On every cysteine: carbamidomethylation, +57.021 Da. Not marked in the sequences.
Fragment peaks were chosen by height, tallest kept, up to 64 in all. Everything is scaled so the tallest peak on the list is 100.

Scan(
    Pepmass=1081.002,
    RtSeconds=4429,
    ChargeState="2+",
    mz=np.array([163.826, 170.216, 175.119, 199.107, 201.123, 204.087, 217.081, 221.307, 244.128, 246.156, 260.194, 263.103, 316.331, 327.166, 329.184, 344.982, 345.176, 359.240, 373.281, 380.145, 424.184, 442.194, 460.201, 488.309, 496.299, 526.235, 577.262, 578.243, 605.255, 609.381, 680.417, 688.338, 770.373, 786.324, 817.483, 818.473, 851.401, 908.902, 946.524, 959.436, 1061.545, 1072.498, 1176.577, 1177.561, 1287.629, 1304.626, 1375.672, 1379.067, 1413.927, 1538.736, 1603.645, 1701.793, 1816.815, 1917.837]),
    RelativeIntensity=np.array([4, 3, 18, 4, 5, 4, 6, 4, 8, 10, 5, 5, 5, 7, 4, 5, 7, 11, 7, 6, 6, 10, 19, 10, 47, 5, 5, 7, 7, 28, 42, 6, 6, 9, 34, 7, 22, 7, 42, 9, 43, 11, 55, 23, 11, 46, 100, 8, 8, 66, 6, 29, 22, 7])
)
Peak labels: 175.119 -> y1 +R, 246.156 -> y2 +A, 359.240 -> y3 +I, 496.299 -> y4 +H, 609.381 -> y5 +L, 680.417 -> y6 +A, 817.483 -> y7 +H, 946.524 -> y8 +E, 1061.545 -> y9 +D, 1176.577 -> y10 +D, 1304.626 -> y11 +Q, 1375.672 -> y12 +A, 688.338 -> y12++, 1538.736 -> y13 +Y, 1701.793 -> y14 +Y, 851.401 -> y14++, 1816.815 -> y15 +D, 908.902 -> y15++, 959.436 -> y16++ +T, 244.128 -> b3 +SGV, 345.176 -> b4 +T, 460.201 -> b5 +D, 786.324 -> b7 +YY, 327.166 -> b4-H2O, 442.194 -> b5-H2O, 605.255 -> b6-H2O, 1072.498 -> prec-NH3++, 201.123 -> internal VT, 217.081 -> internal TD, 380.145 -> internal TDY
Assignment: SGVTDYYAQDDEHALHIAR [confident, 99%]
Mods: none
Chemical formula: C93H137N27O33
Share of listed intensity explained: 82%
Cleavages seen: 16 of 18
Precursor neutral mass: 2159.989 Da
Order taken from the database: S1-V3

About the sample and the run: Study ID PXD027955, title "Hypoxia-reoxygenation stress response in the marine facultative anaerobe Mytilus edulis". The sample was sourced from Mytilus edulis. Sample conditions: material: digestive gland mitochondria; extract: phosphoprotein enrichment; treatment: hypoxia-reoxygenation (10 min anoxia, 15 min reoxygenation). The digest was prepared with trypsin. Analysis was carried out on Q Exactive.